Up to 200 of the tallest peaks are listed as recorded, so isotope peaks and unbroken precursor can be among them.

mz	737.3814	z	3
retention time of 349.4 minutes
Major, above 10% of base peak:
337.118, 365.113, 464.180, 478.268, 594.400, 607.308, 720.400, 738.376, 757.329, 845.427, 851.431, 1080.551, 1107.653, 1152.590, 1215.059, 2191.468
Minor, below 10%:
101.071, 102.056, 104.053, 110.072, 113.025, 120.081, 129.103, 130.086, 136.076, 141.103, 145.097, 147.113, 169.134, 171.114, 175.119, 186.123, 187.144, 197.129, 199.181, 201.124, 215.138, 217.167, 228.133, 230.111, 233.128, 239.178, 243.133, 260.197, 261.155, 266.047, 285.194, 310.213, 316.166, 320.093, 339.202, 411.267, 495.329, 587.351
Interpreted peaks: 851.43: y7, 1080.55: y9, 365.11: b3, 845.43: b8, 720.40: y6, 337.12: a3, 478.27: y4, 464.18: b4, 607.31: y5, 129.10: y1-H2O, 310.21: int. PVI, 260.20: y2, 285.19: int. VGK, 147.11: y1, 266.05: b2, 130.09: y1-NH3, 101.07: Imm-Q, 104.05: Imm-M, 102.06: Imm-E
Peptide call: C[Trioxidation]NVVGKPVITATQMLESMIK (prob. 85%); another sequence or form (prob. 15%)
PTMs: trioxidation on C1
Molecular formula: C93H164N24O31S3
Theoretical neutral mass: 2209.1156 Da
Matched intensity: 40%
Protein match: Pyruvate kinase (BN1205_077720, A0A0F7UWM4)
Species: Toxoplasma gondii
Order not shown by the fragments: C1-N2, G5-V8, I9-A11, T12-Q13, S17-M18

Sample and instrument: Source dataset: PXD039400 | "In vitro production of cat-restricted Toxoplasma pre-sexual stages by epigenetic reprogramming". Organisms in this study: Homo sapiens and Toxoplasma gondii RH. Sample conditions: strain: RH AP2XII-1 mAID / AP2XI-2 mAID; material: infected human foreskin fibroblast cells; genotype: AP2XII-1 and AP2XI-2 conditional double knockdown (auxin-inducible degron); treatment: indole-3-acetic acid (AP2 depletion); time: 48 h; medium: DMEM with 10% fetal bovine serum. Digestion of the proteins employed trypsin. Acquisition was done on Q Exactive HF.